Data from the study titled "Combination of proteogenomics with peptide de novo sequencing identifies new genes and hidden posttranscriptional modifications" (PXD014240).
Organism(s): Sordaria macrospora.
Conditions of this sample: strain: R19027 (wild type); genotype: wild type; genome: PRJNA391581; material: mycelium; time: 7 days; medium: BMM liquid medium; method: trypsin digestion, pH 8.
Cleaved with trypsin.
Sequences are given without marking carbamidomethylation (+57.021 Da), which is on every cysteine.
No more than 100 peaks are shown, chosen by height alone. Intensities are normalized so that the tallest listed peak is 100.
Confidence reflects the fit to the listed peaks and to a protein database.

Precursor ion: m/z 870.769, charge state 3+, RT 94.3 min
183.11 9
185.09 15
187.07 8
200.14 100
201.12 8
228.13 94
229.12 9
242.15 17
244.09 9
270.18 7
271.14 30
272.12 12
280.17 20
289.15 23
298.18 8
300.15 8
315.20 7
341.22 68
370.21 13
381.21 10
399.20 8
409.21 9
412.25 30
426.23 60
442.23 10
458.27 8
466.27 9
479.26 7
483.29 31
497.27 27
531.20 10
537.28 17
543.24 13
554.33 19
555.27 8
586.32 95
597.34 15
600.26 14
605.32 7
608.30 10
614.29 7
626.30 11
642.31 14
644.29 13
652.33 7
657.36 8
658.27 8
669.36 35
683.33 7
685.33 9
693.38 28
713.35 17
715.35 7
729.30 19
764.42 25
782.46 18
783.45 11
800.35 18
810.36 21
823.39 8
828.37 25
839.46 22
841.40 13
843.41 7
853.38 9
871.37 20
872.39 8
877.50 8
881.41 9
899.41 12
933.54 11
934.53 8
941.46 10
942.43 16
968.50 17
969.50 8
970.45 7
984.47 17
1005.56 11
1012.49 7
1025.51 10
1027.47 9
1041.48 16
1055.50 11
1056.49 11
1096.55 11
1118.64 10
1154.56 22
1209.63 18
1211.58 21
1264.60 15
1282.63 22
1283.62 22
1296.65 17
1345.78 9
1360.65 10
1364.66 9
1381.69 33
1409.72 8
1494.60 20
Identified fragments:
289.15,y3
586.32,y6
228.13,b2
341.22,b3
412.25,b4
483.29,b5
554.33,b6
669.36,b7
839.46,b9
968.50,b10
1096.55,b12
1211.58,b13
1282.63,b14
1381.69,b15
271.14,y3-H2O
272.12,y3-NH3
984.47,y11-NH3
466.27,b5-NH3
652.33,b7-NH3
1364.66,b15-NH3
200.14,a2
183.11,internal-SI-H2O
185.09,internal-PS
187.07,internal-AD
201.12,internal-SI
242.15,internal-IQ
244.09,internal-GEG
280.17,internal-PSI-H2O
298.18,internal-PSI
300.15,internal-ADL
426.23,internal-PSIQ
497.27,internal-PSIQA
1283.62,b14 13C
Peptide call: NIIAAADLGEGADAVIDASGAEPSIQAA (99%)
Modifications: none
Formula: C110H180N30O43
Intensity explained: 53%
Bond coverage: 14 of 27
Protein: L-arabinitol 4-dehydrogenase (SMACR_01577, A0A8S9A1I1)
Protein's organism: Sordaria macrospora
Precursor neutral mass: 2609.285 Da
Specificity: one end was not made by the enzyme